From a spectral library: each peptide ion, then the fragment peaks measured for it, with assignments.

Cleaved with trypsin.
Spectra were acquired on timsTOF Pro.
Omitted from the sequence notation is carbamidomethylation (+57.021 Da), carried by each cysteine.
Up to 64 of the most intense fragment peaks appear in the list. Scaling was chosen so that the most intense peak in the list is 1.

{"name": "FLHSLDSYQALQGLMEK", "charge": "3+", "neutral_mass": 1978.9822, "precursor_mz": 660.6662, "Mz": [242.150, 243.133, 258.140, 337.181, 370.202, 398.209, 398.219, 409.206, 412.204, 417.177, 456.172, 459.226, 464.214, 468.381, 477.229, 481.230, 482.240, 485.252, 486.065, 490.222, 514.231, 522.235, 541.250, 559.250, 573.270, 577.298, 579.638, 598.334, 604.294, 622.768, 630.304, 654.643, 687.346, 688.328, 688.376, 703.300, 705.354, 706.386, 713.354, 718.285, 726.820, 743.794, 782.378, 786.957, 795.757, 800.384, 808.401, 818.440, 832.370, 851.421, 889.475, 889.532, 891.473, 918.458, 927.448, 935.453, 945.444, 963.455, 964.460, 1001.495, 1017.545, 1091.502, 1093.518, 1162.542], "y": [0.134, 0.110, 0.097, 0.212, 0.115, 0.252, 0.307, 0.103, 0.088, 0.088, 0.088, 0.095, 0.098, 0.093, 0.114, 0.195, 0.092, 0.090, 0.163, 0.090, 0.151, 0.241, 0.200, 0.090, 0.117, 0.781, 0.117, 0.219, 0.092, 0.090, 0.129, 0.119, 0.239, 0.527, 0.108, 0.149, 0.905, 0.392, 0.390, 0.095, 0.147, 0.144, 0.668, 0.117, 0.090, 1.000, 0.090, 0.788, 0.102, 0.093, 0.598, 0.124, 0.351, 0.108, 0.100, 0.125, 0.183, 0.093, 0.120, 0.142, 0.120, 0.115, 0.192, 0.337], "assignment": ["internal-LQ", "b4^2", "y2-H2O", "", "", "", "b3", "", "", "", "", "", "", "", "", "", "b8^2", "b4", "", "", "", "", "", "", "b10-NH3^2", "y5", "", "b5", "", "", "", "", "y6-H2O", "y6-NH3", "", "", "y6", "", "b6", "", "", "", "b7-H2O", "", "", "b7", "", "y7", "", "y15-H2O^2", "y8", "", "", "", "", "a8", "b8-H2O", "b8", "", "", "y9", "b9", "", "b10"]}
Estimated confidence: 99%

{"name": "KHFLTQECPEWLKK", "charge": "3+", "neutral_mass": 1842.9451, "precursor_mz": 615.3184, "Mz": [282.178, 313.125, 343.128, 378.718, 413.174, 431.188, 443.731, 480.242, 481.289, 485.155, 491.227, 492.181, 495.276, 498.262, 500.241, 510.198, 513.737, 526.264, 527.298, 527.749, 545.413, 546.738, 555.253, 572.619, 574.370, 575.362, 585.566, 591.800, 609.341, 609.643, 609.973, 627.354, 632.268, 637.333, 640.739, 651.316, 660.325, 672.368, 686.301, 692.804, 713.390, 717.372, 728.824, 729.248, 755.423, 758.414, 762.303, 772.443, 782.576, 783.459, 789.360, 800.462, 843.398, 856.464, 858.446, 868.427, 884.462, 886.476, 913.379, 919.407, 949.481, 1044.485, 1089.536, 1253.546], "y": [0.093, 0.105, 0.098, 0.078, 0.100, 0.089, 0.155, 0.123, 0.100, 0.078, 0.093, 0.107, 0.069, 0.087, 0.141, 0.085, 0.119, 0.096, 0.064, 0.149, 0.080, 0.139, 0.084, 0.139, 0.080, 0.085, 0.130, 0.110, 0.068, 0.116, 0.166, 0.080, 0.089, 0.091, 0.126, 0.080, 0.137, 0.085, 0.066, 0.137, 0.071, 0.130, 0.109, 0.069, 0.214, 0.073, 0.087, 0.064, 0.080, 0.085, 0.064, 1.000, 0.107, 0.073, 0.121, 0.069, 0.064, 0.077, 0.089, 0.071, 0.103, 0.101, 0.096, 0.082], "assignment": ["", "", "", "", "", "", "", "", "", "", "", "", "", "", "", "", "b8-H2O^2", "internal-PEWL", "", "", "", "", "", "y13^3", "y4", "", "", "", "b5-H2O", "p-NH3^3", "p-NH3^3 M+1", "b5", "", "", "", "y10-NH3^2", "", "", "", "", "", "", "b11^2", "", "b6", "", "", "", "", "", "", "y6", "", "a7", "y13^2", "", "b7", "", "", "", "", "b8", "y8", "b10-NH3"]}
Estimated confidence: 99%